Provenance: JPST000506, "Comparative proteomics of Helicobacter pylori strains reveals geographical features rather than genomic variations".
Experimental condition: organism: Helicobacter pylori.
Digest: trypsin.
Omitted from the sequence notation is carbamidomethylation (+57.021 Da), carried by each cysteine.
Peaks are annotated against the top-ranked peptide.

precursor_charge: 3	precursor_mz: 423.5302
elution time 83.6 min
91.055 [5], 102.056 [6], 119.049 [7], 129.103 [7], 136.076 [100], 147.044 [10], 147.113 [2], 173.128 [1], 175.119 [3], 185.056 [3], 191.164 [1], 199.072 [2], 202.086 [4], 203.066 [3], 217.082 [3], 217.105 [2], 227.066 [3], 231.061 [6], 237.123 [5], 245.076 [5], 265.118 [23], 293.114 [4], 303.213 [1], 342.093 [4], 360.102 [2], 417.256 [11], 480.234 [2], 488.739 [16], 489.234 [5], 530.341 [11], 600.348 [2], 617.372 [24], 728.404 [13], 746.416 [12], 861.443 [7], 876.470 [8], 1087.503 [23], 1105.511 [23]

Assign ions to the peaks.
- 102.056: E immonium
- 129.103: y1-H2O
- 136.076: Y immonium
- 147.113: y1
- 199.072: int(ES-H2O)
- 203.066: int(DD-CO)
- 217.082: int(ES)
- 227.066: int(ED-H2O)
- 231.061: int(DD)
- 245.076: int(ED)
- 265.118: a2
- 293.114: b2
- 303.213: y2
- 342.093: int(EDD-H2O)
- 360.102: int(EDD)
- 417.256: y3
- 488.739: y8++
- 530.341: y4
- 600.348: y5-NH3
- 617.372: y5
- 728.404: y6-H2O
- 746.416: y6
- 861.443: y7
- 1087.503: y9-H2O
- 1105.511: y9

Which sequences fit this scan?
YEDDESLNRK
Est. probability: 99%